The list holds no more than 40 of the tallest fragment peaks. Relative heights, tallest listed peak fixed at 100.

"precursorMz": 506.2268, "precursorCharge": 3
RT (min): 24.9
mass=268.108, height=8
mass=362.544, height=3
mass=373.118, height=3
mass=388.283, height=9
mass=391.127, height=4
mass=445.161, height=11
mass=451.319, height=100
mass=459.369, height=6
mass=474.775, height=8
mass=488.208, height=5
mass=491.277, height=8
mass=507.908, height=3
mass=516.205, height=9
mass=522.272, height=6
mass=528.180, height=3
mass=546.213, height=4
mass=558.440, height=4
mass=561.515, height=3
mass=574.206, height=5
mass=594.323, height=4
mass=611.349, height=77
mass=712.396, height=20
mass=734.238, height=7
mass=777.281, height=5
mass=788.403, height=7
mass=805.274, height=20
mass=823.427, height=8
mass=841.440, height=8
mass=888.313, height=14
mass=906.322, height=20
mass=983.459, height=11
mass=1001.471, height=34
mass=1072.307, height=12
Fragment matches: C(+57.02)ET-18 internal at 373.118, C(+57.02)ET internal at 391.127, C(+57.02)FH internal at 445.161, y1 at 451.319, a4 at 488.208, b4 at 516.205, FHC(+57.02)E internal at 574.206, y2-17 at 594.323, y2 at 611.349, y3 at 712.396, a6 at 777.281, b6 at 805.274, y4-18 at 823.427, y4 at 841.440, b7-18 at 888.313, b7 at 906.322, y5-18 at 983.459, y5 at 1001.471
Top hit: AC(+57.02)FHC(+57.02)ETC(+57.02)K(+304.21) - confident, 99%
Mods: carbamidomethylation on C2, carbamidomethylation on C5, carbamidomethylation on C8 and a TMTpro tag on K9
Elemental formula: C56[13C]7H98N16[15N]2O19S3
Error: -0.5 ppm
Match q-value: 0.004
From protein: LIM and SH3 domain protein 1 (LASP1, Q14847)
Order taken from the database: A1-H4

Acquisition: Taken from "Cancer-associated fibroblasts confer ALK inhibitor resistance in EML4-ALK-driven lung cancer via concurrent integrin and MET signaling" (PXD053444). The sample under study is from Homo sapiens. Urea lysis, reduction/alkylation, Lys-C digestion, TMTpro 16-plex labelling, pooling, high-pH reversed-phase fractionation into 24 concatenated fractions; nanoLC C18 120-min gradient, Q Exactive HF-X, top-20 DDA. Conditions of this sample: run type: fraction series; extract: whole proteome (no phospho-enrichment); tmt channels: vehicle (DMSO) or ALK inhibitor (AL1), monoculture or coculture with fibroblasts, 4 replicates each; fraction: 05.